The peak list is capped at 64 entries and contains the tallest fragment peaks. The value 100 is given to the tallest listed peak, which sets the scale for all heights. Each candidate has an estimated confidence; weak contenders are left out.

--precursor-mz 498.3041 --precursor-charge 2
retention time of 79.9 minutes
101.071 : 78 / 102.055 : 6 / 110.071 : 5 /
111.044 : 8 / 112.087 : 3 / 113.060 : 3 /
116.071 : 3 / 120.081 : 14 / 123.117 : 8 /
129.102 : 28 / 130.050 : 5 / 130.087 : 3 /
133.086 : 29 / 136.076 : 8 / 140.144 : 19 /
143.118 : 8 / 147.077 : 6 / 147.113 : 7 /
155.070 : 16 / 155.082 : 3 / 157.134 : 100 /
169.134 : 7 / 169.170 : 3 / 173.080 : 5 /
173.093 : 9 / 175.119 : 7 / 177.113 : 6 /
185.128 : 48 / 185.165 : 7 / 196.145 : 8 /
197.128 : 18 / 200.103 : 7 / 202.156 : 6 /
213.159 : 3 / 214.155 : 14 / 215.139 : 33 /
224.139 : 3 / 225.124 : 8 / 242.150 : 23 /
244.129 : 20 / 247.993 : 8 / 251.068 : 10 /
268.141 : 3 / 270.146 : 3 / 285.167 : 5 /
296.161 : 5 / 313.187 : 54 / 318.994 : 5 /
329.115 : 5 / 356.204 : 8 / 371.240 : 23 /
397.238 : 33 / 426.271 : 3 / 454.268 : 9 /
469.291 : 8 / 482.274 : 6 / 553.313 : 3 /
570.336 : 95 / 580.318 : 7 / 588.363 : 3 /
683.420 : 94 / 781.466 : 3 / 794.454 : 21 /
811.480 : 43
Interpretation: ALQLAQRPV (99%)
Modified residues: none | Chemical formula: C44H78N14O12 | Theoretical neutral mass: 994.5924 Da | Intensity explained: 67% | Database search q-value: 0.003 | Protein match: Lysosomal acid glucosylceramidase (GBA1, P04062) | Protein's organism: Homo sapiens
Peak labels:
immonium Q: 101.071
immonium R-NH3: 112.087
a2: 157.134
b2: 185.128
y2-H2O: 197.128
int. AQ: 200.103
int. LQ-CO: 214.155
y2: 215.139
int. LQ: 242.150
int. QR: 285.167
b3-NH3: 296.161
b3: 313.187
int. AQR: 356.204
y3: 371.240
b4: 426.271
y8-NH3^2+: 454.268
int. LAQR: 469.291
y4-NH3: 482.274
y5-NH3: 553.313
y5: 570.336
y6: 683.420
b7: 781.466
y7-NH3: 794.454
y7: 811.480

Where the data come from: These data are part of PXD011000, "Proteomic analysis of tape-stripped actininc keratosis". Biological source: Homo sapiens. Experimental condition: material: skin stratum corneum (tape strip); clinical group: normal skin. For digestion, trypsin was used. Instrument: Q Exactive, HCD.